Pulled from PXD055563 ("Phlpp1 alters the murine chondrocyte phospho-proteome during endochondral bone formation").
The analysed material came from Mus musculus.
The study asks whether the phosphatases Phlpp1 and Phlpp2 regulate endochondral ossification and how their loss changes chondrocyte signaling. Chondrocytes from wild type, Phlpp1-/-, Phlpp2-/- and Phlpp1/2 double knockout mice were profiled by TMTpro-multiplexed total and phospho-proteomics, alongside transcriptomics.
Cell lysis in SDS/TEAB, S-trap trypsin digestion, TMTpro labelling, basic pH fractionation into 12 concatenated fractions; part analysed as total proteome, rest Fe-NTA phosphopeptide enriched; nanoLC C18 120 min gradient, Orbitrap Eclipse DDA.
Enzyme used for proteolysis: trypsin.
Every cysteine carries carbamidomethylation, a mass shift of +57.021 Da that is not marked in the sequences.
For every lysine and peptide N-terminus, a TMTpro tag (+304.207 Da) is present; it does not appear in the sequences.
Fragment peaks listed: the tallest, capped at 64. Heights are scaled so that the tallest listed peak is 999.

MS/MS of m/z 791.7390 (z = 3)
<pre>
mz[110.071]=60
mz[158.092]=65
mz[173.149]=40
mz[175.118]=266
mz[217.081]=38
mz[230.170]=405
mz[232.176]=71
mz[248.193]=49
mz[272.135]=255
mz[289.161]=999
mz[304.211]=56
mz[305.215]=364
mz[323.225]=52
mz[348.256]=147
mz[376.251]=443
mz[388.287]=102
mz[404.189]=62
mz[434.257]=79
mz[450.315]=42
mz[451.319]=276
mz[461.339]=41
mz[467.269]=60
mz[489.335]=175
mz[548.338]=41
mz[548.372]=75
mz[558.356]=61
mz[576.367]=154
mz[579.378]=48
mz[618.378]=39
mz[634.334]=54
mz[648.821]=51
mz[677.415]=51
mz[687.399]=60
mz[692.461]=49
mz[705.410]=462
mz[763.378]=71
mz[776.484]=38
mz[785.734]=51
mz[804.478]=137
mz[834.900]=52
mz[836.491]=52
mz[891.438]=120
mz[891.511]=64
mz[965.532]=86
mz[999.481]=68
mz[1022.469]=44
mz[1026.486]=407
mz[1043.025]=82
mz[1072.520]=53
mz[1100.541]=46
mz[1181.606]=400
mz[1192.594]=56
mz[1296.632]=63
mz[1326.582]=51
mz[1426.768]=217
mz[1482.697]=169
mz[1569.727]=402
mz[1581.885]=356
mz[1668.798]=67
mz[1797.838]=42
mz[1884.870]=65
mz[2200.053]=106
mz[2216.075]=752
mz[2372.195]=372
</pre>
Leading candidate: ALSEVSGEDSEEKDNR
Probability: 0.99
Could also be: none found
Formula: C85[13C]14H163N23[15N]4O39
Theoretical neutral mass: 2372.1953 Da
Share of listed intensity explained: 58%
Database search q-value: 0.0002
Organism: Mus musculus
Measured neutral mass: 2372.195 Da
Residues the ladder does not order: G7-E8, S10-E11
Marked peaks:
  289.161 y2
  705.410 b4
  376.251 b1
  1569.727 y11
  1181.606 y7
  305.215 whole tag
  175.118 y1
  272.135 y2-NH3
  489.335 b2
  1482.697 y10
  576.367 b3
  348.256 a1
  804.478 b5
  965.532 y5
  1043.025 b14^2
  548.372 a3
  999.481 y15^2
  1668.798 y12
  1884.870 y14
  158.092 y1-NH3
  891.511 b6
  1296.632 y8
  404.189 y3
  558.356 b3-H2O
  687.399 b4-H2O
  1192.594 b9
  834.900 y12^2
  836.491 y4
  785.734 precursor-H2O^3
  677.415 a4
  648.821 y8^2
  1797.838 y13
  461.339 a2
  548.338 int(KD)
  776.484 a5
  217.081 int(SE)